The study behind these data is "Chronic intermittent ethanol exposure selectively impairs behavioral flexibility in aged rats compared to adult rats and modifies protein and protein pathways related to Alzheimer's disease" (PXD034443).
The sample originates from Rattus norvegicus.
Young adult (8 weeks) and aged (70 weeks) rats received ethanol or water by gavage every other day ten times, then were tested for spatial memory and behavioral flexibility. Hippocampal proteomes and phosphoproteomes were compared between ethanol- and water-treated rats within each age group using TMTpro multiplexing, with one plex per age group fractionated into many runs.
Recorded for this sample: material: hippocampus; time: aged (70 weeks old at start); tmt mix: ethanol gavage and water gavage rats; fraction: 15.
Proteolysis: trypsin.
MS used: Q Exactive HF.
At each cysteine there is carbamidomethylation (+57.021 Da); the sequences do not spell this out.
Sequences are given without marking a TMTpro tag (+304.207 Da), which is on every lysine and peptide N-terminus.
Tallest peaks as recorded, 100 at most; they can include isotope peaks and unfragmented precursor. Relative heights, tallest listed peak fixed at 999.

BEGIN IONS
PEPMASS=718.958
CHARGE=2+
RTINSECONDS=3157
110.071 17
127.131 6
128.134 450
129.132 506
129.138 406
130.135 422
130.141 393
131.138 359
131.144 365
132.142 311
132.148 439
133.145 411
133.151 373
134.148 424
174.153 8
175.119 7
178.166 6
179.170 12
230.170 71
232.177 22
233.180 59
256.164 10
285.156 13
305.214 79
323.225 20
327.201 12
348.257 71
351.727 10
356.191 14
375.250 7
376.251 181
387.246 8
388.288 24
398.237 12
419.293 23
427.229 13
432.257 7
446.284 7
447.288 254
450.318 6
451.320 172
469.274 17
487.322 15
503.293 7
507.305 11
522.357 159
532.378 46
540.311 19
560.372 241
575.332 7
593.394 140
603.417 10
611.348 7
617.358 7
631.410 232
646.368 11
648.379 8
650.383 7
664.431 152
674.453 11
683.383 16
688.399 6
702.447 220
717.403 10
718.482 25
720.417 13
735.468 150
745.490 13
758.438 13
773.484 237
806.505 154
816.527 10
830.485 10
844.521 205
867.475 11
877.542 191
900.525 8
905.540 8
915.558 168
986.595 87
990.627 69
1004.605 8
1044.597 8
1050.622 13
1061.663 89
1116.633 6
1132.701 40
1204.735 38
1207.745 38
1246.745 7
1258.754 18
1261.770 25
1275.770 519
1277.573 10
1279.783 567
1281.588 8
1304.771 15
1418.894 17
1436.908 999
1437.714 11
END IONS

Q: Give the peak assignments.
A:
451.32: y_1
522.36: y_2
593.39: y_3
664.43: y_4
735.47: y_5
806.51: y_6
877.54: y_7
990.63: y_8
1061.66: y_9
376.25: b_1
447.29: b_2
560.37: b_3
631.41: b_4
702.45: b_5
773.48: b_6
844.52: b_7
915.56: b_8
986.60: b_9
348.26: a_1
419.29: a_2
532.38: a_3
603.42: a_4
674.45: a_5
745.49: a_6
816.53: a_7
1436.91: precursor
256.16: int AIA
285.16: int AAAA
327.20: int AIAA
305.21: intact tag
127.13: reporter
128.13: reporter
129.13: reporter
129.14: reporter
130.14: reporter
130.14: reporter
131.14: reporter
131.14: reporter
132.14: reporter
132.15: reporter
133.15: reporter
133.15: reporter
134.15: reporter

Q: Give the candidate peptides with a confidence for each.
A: AAIAAAAAAK
Confidence in the match: near certain, 99%

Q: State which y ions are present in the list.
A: y1, y2, y3, y4, y5, y6, y7, y8 and y9.

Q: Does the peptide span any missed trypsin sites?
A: It has none.

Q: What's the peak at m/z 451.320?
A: The peak at m/z 451.320 is y_1: the last residue (K), charge 1+.